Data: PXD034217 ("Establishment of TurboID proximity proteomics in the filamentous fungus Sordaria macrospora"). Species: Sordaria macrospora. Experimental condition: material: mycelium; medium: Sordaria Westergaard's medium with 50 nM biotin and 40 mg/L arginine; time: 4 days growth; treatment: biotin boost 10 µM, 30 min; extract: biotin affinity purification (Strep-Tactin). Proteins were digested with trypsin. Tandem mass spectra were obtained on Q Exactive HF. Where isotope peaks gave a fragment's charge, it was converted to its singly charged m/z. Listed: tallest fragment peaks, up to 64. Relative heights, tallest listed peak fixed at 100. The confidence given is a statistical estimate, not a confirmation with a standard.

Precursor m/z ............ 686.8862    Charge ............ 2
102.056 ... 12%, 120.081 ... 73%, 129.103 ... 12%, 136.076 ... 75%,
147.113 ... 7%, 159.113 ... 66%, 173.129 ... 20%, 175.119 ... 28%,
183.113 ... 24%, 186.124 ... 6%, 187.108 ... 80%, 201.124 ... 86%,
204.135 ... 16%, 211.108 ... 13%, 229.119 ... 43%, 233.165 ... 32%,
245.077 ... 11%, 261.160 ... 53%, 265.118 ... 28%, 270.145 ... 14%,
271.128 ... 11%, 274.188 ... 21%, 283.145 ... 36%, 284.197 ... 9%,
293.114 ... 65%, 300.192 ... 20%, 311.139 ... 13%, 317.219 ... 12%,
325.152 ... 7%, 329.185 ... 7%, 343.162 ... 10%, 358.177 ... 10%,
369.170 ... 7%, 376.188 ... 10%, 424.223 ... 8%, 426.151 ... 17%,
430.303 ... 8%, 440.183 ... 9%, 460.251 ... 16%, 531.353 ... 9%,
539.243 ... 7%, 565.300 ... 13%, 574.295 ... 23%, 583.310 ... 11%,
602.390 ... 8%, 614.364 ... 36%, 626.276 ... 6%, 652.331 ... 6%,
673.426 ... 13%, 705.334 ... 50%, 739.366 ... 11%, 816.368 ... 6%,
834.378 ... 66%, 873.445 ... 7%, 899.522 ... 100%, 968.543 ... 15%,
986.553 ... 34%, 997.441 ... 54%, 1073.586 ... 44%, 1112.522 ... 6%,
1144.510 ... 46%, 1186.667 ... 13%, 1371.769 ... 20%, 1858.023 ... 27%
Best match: SVISSPEAATIIGK
How sure: 99%
PTMs: none
Elemental formula: C60H105N15O21
Precursor error: -2.3 ppm
Explained intensity: 30%
Cleavages seen: 11 of 13
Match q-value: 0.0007
Source protein: K Homology domain-containing protein (SMACR_04885, A0A8S8ZYY1)
Ion assignments: [(899.522, "y9"), (187.108, "b2"), (159.113, "a2"), (1073.586, "y11"), (986.553, "y10"), (300.192, "b3"), (204.135, "y2"), (968.543, "y10-H2O"), (1186.667, "y12"), (673.426, "y7"), (317.219, "y3"), (102.056, "imm(E)"), (129.103, "y1-H2O"), (583.310, "internal-PEAATI"), (284.197, "internal-IIG"), (531.353, "y5"), (430.303, "y4"), (602.390, "y6"), (147.113, "y1"), (186.124, "y2-H2O")]